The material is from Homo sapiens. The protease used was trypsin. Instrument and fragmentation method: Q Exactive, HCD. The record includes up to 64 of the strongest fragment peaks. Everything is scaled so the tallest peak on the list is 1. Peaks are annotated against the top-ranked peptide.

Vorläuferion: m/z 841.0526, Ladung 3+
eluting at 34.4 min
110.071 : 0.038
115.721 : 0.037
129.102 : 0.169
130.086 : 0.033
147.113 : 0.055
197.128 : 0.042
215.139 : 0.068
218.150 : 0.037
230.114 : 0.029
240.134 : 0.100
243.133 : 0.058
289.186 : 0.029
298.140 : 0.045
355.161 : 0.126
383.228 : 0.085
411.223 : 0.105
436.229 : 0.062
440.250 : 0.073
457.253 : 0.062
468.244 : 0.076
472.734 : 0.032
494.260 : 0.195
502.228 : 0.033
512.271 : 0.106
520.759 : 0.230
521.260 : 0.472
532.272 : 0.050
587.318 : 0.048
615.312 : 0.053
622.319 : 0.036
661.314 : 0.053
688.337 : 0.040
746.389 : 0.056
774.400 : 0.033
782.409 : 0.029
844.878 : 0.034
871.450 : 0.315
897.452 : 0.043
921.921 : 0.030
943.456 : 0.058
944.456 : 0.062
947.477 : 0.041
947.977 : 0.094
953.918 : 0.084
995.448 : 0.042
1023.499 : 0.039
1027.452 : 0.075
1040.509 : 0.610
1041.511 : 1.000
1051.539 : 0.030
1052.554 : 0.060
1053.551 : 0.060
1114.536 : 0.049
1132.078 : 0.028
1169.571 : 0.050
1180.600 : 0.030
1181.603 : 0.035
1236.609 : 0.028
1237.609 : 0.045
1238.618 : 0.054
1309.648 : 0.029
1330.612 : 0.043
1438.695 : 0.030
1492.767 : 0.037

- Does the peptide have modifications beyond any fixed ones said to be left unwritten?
  Yep: cyclisation to pyroglutamate on the N-terminus and oxidation on M7.

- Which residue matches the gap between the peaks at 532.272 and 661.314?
  A gap of 129.042 fits glutamate (E), residue mass 129.043.

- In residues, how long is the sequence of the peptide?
  A total of 22 residues.

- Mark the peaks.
  129.10 [y1-18] | 130.09 [y1-17] | 147.11 [y1] | 218.15 [y2] | 240.13 [b2] | 289.19 [y3] | 355.16 [b3] | 436.23 [y8(2+)] | 440.25 [a4] | 468.24 [b4] | 532.27 [y5] | 587.32 [a5] | 615.31 [b5] | 661.31 [y6] | 774.40 [y7] | 844.88 [y15(2+)] | 871.45 [y8] | 921.92 [b16-18(2+)] | 953.92 [y17(2+)] | 995.45 [b17(2+)] | 1027.45 [y18(2+)] | 1114.54 [y10] | 1330.61 [y12]

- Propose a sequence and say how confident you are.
    (pyro)-QKDIFAM(ox)DDKSENEPIENEAAK [99%]

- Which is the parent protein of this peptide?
  Succinate--CoA ligase [GDP-forming] subunit beta, mitochondrial (SUCLG2, Q96I99), residues 270 to 291.